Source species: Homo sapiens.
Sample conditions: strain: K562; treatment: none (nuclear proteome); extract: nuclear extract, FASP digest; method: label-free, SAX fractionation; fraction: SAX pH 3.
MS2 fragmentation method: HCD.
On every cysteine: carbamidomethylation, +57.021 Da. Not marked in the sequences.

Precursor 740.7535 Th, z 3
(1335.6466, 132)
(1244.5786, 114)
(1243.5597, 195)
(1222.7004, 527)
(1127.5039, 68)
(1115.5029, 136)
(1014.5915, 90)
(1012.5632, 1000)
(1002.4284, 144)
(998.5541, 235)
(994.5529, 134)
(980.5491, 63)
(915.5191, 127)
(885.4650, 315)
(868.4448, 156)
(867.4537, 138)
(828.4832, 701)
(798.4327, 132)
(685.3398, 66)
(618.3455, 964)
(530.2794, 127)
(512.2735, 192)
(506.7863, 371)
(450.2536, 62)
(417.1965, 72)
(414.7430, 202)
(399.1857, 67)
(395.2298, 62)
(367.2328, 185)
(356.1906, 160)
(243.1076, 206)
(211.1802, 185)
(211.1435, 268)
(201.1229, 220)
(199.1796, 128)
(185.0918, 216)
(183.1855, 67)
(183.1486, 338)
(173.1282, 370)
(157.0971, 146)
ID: SLTDLLNQLPLPSPLPATTTK (0.99)
Modifications: none | Formula: C100H170N24O32 | Calculated mass: 2219.2413 Da | Error: -1.2 ppm | Species: Homo sapiens
Peak annotations:
(1335.6466, 132) none
(1244.5786, 114) none
(1243.5597, 195) none
(1222.7004, 527) y12
(1127.5039, 68) none
(1115.5029, 136) none
(1014.5915, 90) none
(1012.5632, 1000) y10
(1002.4284, 144) none
(998.5541, 235) b9
(994.5529, 134) y10-H2O
(980.5491, 63) none
(915.5191, 127) y9
(885.4650, 315) b8
(868.4448, 156) b8-NH3
(867.4537, 138) b8-H2O
(828.4832, 701) y8
(798.4327, 132) none
(685.3398, 66) none
(618.3455, 964) y6
(530.2794, 127) b5
(512.2735, 192) b5-H2O
(506.7863, 371) y10^2+
(450.2536, 62) y4
(417.1965, 72) b4
(414.7430, 202) y8^2+
(399.1857, 67) b4-H2O
(395.2298, 62) internal PLPS
(367.2328, 185) none
(356.1906, 160) internal LNQ
(243.1076, 206) internal NQ
(211.1802, 185) none
(211.1435, 268) internal LP
(201.1229, 220) b2
(199.1796, 128) none
(185.0918, 216) internal PS
(183.1855, 67) none
(183.1486, 338) internal LP-CO
(173.1282, 370) a2
(157.0971, 146) internal PS-CO